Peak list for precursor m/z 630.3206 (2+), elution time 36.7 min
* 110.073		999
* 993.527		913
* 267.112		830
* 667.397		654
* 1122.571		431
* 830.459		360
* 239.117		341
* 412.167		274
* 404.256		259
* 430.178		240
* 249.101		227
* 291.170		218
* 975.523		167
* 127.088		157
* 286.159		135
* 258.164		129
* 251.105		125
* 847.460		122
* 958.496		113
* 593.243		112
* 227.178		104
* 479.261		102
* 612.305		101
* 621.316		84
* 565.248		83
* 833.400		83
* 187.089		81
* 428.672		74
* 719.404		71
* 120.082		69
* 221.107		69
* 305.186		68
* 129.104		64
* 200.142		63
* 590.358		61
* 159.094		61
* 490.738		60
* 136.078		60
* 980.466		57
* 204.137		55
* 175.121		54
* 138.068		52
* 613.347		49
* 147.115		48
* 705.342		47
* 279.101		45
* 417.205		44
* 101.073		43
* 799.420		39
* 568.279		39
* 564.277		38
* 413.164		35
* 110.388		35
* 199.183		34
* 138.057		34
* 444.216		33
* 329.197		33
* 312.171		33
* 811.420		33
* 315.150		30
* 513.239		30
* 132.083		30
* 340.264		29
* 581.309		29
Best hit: HEYYPAGLGPR
Confidence in the match: confident, 99%
Other candidates: none found
PTMs: none
Theoretical neutral mass: 1258.6095 Da
Precursor error: +13.6 ppm
Share of listed intensity explained: 62%
Backbone bonds with an ion: 6 of 10
From protein: Ribosomal RNA small subunit methyltransferase E (C122C_1222, A0A9Q3SWY0)
Neutral mass: 1258.627 Da
Residues whose order the peaks leave open: P5-L8, G9-P10
Interpreted peaks:
110.073: immonium H
136.078: immonium Y
175.121: y1
239.117: a2
249.101: b2-H2O
267.112: b2
312.171: y3-NH3
329.197: y3
412.167: b3-H2O
430.178: b3
565.248: a4
593.243: b4
621.316: precursor-H2O++
667.397: y7
830.459: y8
993.527: y9
1122.571: y10
Further peaks fit a co-eluting peptide: VWQQESVVSAK (2+), giving y1 147.115, b2 286.159, y3 305.186, y4 404.256, y6 590.358, y7 719.404, y8 847.460, y9 975.523

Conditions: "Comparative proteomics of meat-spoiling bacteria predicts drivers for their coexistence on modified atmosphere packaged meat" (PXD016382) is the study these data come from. Sample conditions: material: bacterial cells; medium: meat simulation medium; time: exponential growth phase. The proteins underwent trypsin digestion. Measured on Q Exactive HF-X (HCD).